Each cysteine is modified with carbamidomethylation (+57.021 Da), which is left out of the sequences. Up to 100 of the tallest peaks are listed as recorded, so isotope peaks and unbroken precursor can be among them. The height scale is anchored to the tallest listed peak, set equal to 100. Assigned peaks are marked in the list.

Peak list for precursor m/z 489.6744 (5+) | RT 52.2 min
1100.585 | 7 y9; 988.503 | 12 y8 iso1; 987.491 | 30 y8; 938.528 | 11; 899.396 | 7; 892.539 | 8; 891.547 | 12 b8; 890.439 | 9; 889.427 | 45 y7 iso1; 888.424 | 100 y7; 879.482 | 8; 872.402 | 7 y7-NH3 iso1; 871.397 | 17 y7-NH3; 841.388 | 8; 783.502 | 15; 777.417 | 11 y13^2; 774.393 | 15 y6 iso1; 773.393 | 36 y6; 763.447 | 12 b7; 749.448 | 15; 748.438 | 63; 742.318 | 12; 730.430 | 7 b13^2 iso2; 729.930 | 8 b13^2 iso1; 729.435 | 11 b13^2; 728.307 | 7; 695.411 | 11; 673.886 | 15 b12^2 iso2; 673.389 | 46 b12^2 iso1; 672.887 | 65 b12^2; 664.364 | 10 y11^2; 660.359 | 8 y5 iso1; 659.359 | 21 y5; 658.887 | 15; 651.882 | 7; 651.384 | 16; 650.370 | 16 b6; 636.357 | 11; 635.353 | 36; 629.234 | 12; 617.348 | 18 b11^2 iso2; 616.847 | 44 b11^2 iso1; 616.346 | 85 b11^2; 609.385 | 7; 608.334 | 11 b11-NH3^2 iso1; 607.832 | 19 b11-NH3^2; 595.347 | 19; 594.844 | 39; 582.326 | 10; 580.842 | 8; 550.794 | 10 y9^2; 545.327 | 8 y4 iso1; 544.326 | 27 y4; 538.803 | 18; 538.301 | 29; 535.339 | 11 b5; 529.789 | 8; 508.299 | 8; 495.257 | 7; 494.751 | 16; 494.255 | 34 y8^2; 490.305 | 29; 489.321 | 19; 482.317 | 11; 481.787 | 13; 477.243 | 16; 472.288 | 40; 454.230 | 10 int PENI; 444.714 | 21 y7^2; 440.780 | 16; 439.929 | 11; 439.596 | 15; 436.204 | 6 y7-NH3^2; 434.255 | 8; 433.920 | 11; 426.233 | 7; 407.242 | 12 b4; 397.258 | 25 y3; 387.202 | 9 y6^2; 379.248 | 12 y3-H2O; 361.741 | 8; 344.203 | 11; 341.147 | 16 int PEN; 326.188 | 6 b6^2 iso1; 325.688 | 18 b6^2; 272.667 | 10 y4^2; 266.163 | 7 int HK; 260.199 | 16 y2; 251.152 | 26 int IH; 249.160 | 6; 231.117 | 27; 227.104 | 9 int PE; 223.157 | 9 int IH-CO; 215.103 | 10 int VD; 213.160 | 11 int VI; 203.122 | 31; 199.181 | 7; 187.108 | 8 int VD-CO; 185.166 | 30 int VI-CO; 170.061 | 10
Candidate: GVIHKDLKPENILVDNDFHIK
Reliability: secure
Chemical formula: C111H178N30O32
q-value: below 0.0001
From protein: Receptor-interacting serine/threonine-protein kinase 1 (RIPK1, Q13546)
Position in protein: 133-153
Taxon: Homo sapiens
Stretches of unproven order: G1-H4, P9-E10, I20-K21

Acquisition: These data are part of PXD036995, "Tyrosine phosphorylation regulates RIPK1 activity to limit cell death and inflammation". Biological source: Homo sapiens. Conditions of this sample: strain: HEK293T; material: cells; genotype: overexpression of Flag-tagged human RIPK1; treatment: anti-Flag pull-down of Flag-RIPK1; extract: anti-Flag immunoprecipitate, in-gel tryptic digest. Digestion protease: trypsin. Data were collected with HCD fragmentation on Orbitrap Fusion.